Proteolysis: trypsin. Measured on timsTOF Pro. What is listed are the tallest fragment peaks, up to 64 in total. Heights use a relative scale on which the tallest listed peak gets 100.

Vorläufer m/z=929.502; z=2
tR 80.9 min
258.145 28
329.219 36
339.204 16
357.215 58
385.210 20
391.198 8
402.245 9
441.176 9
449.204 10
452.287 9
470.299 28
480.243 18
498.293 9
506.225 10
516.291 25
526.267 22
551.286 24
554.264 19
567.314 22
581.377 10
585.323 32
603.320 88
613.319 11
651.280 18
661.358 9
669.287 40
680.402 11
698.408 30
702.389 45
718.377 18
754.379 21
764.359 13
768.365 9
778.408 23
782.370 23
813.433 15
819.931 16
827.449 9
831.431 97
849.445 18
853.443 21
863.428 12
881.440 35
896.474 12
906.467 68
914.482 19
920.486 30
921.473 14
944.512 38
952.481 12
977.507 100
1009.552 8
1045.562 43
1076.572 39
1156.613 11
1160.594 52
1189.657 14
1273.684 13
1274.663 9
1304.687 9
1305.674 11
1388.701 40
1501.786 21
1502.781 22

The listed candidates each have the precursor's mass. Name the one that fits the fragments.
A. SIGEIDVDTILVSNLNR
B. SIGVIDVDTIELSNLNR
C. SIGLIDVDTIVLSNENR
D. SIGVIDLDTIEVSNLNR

Option D: SIGVIDLDTIEVSNLNR. b and y ions matched: 6 for A, 10 for B, 8 for C and 19 for D.

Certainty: near certain
Matched peaks:
402.245 → y3
516.291 → y4
603.320 → y5
702.389 → y6
831.431 → y7
944.512 → y8
1045.562 → y9
1160.594 → y10
1273.684 → y11
1388.701 → y12
1501.786 → y13
258.145 → b3
357.215 → b4
470.299 → b5
585.323 → b6
698.408 → b7
813.433 → b8
914.482 → b9
1156.613 → b11
339.204 → b4-H2O
452.287 → b5-H2O
567.314 → b6-H2O
680.402 → b7-H2O
896.474 → b9-H2O
1009.552 → b10-H2O
329.219 → a4
920.486 → prec-H2O++
385.210 → GVID internal
1502.781 → y13 isotope
Probable second peptide in the scan: YGLGYDLVAGANIAGFEK (2+), giving b4 391.198, y4 480.243, y5 551.286, b5 554.264, b6 669.287, y7 778.408, b7 782.370, y8 849.445, b8 881.440, y9 906.467, b9 952.481, y10 977.507, y11 1076.572, y12 1189.657, y13 1304.687